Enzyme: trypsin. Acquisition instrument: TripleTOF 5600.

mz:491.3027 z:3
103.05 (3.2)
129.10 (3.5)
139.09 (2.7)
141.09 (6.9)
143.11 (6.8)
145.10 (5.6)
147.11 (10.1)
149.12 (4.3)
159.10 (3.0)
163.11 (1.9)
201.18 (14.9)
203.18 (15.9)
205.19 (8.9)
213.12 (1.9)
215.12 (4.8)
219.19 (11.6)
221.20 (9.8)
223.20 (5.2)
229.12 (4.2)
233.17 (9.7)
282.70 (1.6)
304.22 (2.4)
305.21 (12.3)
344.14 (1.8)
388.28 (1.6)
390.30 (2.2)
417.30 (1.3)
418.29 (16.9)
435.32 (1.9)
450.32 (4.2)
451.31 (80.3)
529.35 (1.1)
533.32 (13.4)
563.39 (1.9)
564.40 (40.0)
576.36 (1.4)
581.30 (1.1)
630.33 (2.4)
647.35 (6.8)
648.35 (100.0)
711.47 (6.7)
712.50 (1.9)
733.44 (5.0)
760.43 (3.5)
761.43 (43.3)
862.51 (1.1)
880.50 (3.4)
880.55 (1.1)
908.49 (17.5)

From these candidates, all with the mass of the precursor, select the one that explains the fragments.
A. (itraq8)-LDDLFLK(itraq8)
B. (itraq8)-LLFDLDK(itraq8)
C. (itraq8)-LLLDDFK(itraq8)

(itraq8)-LDDLFLK(itraq8) (A). b and y ions matched: 8 for A, 2 for B and 2 for C.

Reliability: very high
Peak labels: y1 = 451.31, y2 = 564.40, y2++ = 282.70, y3 = 711.47, b1 = 418.29, b2 = 533.32, b3 = 648.35, b4 = 761.43, b5 = 908.49, b3-H2O = 630.33, a1 = 390.30, a5 = 880.50, internal DDL = 344.14, cleaved tag = 305.21